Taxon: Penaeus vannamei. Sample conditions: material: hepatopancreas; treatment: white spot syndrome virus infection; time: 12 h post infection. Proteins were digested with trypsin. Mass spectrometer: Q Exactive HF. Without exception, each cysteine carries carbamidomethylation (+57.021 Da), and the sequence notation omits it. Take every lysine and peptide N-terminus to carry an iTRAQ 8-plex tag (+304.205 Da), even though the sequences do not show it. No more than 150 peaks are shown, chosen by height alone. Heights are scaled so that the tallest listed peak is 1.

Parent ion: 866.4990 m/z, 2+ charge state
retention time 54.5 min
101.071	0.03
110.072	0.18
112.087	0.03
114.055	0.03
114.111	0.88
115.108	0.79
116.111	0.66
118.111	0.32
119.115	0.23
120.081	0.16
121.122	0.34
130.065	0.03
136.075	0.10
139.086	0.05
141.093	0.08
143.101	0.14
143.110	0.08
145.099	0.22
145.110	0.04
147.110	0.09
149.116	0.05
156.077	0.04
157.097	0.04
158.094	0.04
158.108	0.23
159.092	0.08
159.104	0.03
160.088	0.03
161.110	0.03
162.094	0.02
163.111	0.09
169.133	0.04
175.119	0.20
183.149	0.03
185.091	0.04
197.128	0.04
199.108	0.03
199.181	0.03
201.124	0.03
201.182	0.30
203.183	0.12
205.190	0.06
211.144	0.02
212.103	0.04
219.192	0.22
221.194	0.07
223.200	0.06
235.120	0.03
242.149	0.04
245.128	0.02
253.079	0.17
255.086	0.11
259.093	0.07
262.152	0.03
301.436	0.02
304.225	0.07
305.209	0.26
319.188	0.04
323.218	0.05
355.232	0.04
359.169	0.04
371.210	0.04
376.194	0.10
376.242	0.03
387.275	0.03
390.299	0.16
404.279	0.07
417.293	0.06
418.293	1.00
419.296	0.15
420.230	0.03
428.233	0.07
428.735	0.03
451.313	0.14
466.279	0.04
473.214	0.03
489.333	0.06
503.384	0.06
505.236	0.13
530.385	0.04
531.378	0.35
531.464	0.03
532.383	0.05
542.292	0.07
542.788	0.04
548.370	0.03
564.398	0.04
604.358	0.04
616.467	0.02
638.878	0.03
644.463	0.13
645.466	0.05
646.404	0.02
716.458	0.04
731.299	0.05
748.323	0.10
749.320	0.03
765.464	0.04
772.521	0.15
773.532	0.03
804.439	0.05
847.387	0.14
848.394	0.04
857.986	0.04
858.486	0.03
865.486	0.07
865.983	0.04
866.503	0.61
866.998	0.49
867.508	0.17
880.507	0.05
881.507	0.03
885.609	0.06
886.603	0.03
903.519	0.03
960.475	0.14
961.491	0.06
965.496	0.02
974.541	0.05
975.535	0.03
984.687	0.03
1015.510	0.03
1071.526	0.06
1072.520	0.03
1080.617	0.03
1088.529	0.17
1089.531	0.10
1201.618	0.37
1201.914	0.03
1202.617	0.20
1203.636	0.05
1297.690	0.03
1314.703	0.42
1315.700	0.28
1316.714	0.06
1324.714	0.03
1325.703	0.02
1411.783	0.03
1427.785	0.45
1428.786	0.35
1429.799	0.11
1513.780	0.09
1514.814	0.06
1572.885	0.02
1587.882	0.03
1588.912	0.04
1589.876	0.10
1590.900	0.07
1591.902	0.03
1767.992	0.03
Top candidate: LILQLVNEENSR 0.99
Mods: only the fixed ones; Calculated monoisotopic mass: 1730.9834 Da; Error: +0.1 ppm; Bonds covered: 10 of 11; Protein match: Neural-cadherin (C7M84_013360, A0A3R7PEK9); Taxon: Penaeus vannamei; Observed mass: 1730.983 Da; Residues whose order the peaks leave open: N7-E8
Matched peaks: 418.293 is b1 | 114.111 is tag reporter | 115.108 is tag reporter | 116.111 is tag reporter | 866.503 is precursor^2 | 866.998 is precursor^2 isotope | 1314.703 is y11 | 1201.618 is y10 | 531.378 is b2 | 121.122 is tag reporter | 118.111 is tag reporter | 1315.700 is y11 isotope | 119.115 is tag reporter | 175.119 is y1 | 1202.617 is y10 isotope | 1088.529 is y9 | 390.299 is a1 | 772.521 is b4 | 419.296 is b1 isotope | 960.475 is y8 | 847.387 is y7 | 505.236 is y4 | 644.463 is b3 | 376.194 is y3 | 748.323 is y6 | 1089.531 is y9 isotope | 259.093 is internal-EE | 885.609 is b5 | 1316.714 is y11 2nd isotope | 503.384 is a2 | 532.383 is b2 isotope | 645.466 is b3 isotope | 731.299 is y6-NH3 | 857.986 is precursor-NH3^2 | 848.394 is y7 isotope | 355.232 is internal-ILQ | 359.169 is y3-NH3 | 242.149 is internal-LQ | 158.094 is y1-NH3 | 858.486 is precursor-NH3^2 isotope | 749.320 is y6 isotope | 262.152 is y2 | 112.087 is Imm-R-NH3 | 101.071 is Imm-Q | 616.467 is a3